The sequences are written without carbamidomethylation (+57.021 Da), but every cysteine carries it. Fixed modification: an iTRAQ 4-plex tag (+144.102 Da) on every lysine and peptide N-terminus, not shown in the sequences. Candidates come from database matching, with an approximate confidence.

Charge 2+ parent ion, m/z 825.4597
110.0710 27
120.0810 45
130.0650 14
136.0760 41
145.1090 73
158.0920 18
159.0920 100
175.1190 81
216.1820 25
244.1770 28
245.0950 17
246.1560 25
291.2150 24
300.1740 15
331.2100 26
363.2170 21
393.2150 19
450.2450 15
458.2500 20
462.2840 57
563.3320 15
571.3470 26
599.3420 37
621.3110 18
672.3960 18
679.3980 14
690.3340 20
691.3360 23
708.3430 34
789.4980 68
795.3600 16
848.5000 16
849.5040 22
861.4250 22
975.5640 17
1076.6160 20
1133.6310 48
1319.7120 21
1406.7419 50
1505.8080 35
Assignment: VSWGTADIIIGFAR
Probability: 99%
Formula: C74[13C]3H120N19[15N]O20 | Precursor mass error: -0.6 ppm | Explained intensity: 57% | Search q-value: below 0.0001 | Species: Mus musculus | Measured neutral mass: 1648.905 Da
Peak identities:
ion	m/z
immonium W	159.0920
y(1)	175.1190
whole tag	145.1090
y(7)	789.4980
y(13)	1406.7419
y(11)	1133.6310
immonium F	120.0810
b(1)	244.1770
b(2)	331.2100
y(2)	246.1560
a(1)	216.1820
b(7)	861.4250
y(12)	1319.7120
y(10)	1076.6160
y(1)-NH3	158.0920
y(9)	975.5640
y(4)	450.2450
y(5)	563.3320

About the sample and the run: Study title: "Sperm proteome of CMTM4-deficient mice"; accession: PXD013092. Sample: Mus musculus. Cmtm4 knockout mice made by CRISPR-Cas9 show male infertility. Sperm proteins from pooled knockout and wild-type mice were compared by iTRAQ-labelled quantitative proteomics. Recorded for this sample: material: sperm; itraq mix: Cmtm4 knockout and wild type. The protease used was trypsin. Instrument = Q Exactive.